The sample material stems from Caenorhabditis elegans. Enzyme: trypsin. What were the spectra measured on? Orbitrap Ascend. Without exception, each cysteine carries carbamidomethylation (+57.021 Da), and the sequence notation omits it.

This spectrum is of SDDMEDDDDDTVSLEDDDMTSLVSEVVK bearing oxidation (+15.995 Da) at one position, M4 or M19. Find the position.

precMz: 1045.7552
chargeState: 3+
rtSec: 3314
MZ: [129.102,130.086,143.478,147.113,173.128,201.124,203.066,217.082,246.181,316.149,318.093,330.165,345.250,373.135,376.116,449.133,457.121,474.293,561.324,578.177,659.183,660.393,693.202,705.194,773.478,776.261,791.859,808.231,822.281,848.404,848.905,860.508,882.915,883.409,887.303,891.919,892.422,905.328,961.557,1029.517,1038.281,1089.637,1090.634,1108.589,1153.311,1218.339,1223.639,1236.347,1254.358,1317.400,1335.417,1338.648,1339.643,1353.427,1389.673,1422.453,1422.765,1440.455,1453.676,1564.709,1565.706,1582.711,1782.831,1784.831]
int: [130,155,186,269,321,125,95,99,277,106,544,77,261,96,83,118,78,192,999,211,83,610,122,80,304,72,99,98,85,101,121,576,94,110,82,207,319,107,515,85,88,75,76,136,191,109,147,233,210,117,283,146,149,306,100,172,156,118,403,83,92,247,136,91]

The modification is on M19: SDDMEDDDDDTVSLEDDDM(ox)TSLVSEVVK. Modification at M19 explains b_12 at 1353.427, y_13 at 1453.676 and y_14 at 1582.711; modification at M4 does not.

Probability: 0.99
Labelled peaks: y_5 (561.324) | y_6 (660.393) | y_8 (860.508) | b_3 (318.093) | y_9 (961.557) | y_13 (1453.676) | y_3++ (173.128) | y_16++ 13C (892.422) | b_12 (1353.427) | y_7 (773.478) | b_12-H2O (1335.417) | y_2 (246.181) | y_1 (147.113) | y_3 (345.250) | y_14 (1582.711) | b_11-H2O (1236.347) | b_5 (578.177) | b_11 (1254.358) | y_16++ (891.919) | y_4 (474.293) | b_10 (1153.311) | b_13-H2O (1422.453) | y_1-NH3 (130.086) | y_12 13C (1339.643) | y_12 (1338.648) | y_10 (1108.589) | y_16 (1782.831) | y_1-H2O (129.102) | int TV (201.124) | b_6 (693.202) | y_15++ 13C (848.905) | b_13 (1440.455) | b_4 (449.133) | y_16-NH3++ (883.409) | int DTV (316.149) | y_15++ (848.404) | y_13-CH4SO (1389.673) | y_14++ (791.859) | int DT (217.082) | b_7 (808.231) | b_2 (203.066) | y_16-H2O++ (882.915) | y_14-H2O 13C (1565.706) | b_9 (1038.281) | int DME (376.116) | y_14-H2O (1564.709) | int SLE (330.165)